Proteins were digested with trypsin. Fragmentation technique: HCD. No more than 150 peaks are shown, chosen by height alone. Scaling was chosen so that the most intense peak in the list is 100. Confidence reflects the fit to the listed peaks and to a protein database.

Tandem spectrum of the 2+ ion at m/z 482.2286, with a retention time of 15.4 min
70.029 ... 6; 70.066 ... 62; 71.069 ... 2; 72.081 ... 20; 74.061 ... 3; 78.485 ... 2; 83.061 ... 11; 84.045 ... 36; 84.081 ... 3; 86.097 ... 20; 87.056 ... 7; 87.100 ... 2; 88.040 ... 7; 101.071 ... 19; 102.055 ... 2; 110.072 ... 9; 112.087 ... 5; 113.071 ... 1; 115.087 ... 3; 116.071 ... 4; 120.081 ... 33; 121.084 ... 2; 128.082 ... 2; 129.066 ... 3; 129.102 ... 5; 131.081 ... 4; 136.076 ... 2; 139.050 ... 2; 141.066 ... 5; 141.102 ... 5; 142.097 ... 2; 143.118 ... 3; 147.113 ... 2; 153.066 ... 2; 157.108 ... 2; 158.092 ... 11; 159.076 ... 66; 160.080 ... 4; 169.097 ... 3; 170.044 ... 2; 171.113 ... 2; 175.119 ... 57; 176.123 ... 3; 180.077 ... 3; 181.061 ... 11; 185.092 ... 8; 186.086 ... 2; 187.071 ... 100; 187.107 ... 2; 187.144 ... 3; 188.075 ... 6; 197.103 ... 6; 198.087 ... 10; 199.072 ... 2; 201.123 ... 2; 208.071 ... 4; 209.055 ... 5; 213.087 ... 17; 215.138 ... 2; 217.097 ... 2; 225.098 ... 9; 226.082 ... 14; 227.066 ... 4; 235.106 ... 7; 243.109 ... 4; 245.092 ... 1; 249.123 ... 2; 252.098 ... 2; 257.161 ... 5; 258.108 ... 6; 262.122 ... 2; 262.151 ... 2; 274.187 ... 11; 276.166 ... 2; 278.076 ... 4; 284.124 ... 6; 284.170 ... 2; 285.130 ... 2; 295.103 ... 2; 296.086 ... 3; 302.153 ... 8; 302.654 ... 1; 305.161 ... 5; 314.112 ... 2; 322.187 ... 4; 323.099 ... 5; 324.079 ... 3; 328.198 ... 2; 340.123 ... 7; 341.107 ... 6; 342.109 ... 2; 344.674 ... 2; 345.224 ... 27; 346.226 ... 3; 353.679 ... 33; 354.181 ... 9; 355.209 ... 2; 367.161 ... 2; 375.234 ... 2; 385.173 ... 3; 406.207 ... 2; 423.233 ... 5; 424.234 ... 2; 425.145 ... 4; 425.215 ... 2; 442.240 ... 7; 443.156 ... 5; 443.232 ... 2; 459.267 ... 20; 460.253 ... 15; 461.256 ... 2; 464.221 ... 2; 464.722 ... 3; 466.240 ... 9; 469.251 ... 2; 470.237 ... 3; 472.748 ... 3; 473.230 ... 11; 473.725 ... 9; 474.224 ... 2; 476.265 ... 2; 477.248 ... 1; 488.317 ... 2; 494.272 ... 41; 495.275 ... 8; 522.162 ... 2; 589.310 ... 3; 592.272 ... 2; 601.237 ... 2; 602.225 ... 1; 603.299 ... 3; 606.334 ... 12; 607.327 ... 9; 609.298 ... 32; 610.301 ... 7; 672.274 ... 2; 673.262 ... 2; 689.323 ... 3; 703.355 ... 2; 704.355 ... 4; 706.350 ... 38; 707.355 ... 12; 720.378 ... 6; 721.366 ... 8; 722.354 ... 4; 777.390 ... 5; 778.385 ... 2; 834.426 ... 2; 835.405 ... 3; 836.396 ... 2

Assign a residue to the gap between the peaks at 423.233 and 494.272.
The separation is 71.039, consistent with alanine (A) at residue mass 71.037.

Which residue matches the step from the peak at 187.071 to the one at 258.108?
It works out to 71.037, which fits alanine (A) (residue mass 71.037).

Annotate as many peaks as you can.
y1 at 175.119, y2 at 322.187, y3 at 423.233, y4 at 494.272, y5 at 609.298, y6 at 706.350, y6++ at 353.679, y7 at 777.390, b2 at 187.071, b3 at 258.108, y1-H2O at 157.108, y1-NH3 at 158.092, y2-NH3 at 305.161, y3-NH3 at 406.207, y4-H2O at 476.265, y4-NH3 at 477.248, y5-NH3 at 592.272, y6-NH3 at 689.323, y6-H2O++ at 344.674, a1 at 88.040, a2 at 159.076, int AP-CO at 141.102, int AP at 169.097, int PD-CO at 185.092, int PD at 213.087, int TF at 249.123, int APD at 284.124, int PDAT at 385.173, immonium P at 70.066, immonium T at 74.061, immonium R-NH3 at 112.087, immonium F at 120.081, immonium P isotope at 71.069, immonium F isotope at 121.084, a2 isotope at 160.080, y1 isotope at 176.123, b2 isotope at 188.075, int APD isotope at 285.130, y6++ isotope at 354.181, y3 isotope at 424.234, y4 isotope at 495.275, y5 isotope at 610.301, y6 isotope at 707.355

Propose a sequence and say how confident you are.
DAAPDATFR
Chance of being right: 0.99

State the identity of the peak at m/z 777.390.
m/z 777.390 is assigned as y7, that is, the last 7 residues (APDATFR), charge 1+.

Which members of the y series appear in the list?
y1, y2, y3, y4, y5, y6 and y7.

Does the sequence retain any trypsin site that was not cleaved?
Zero.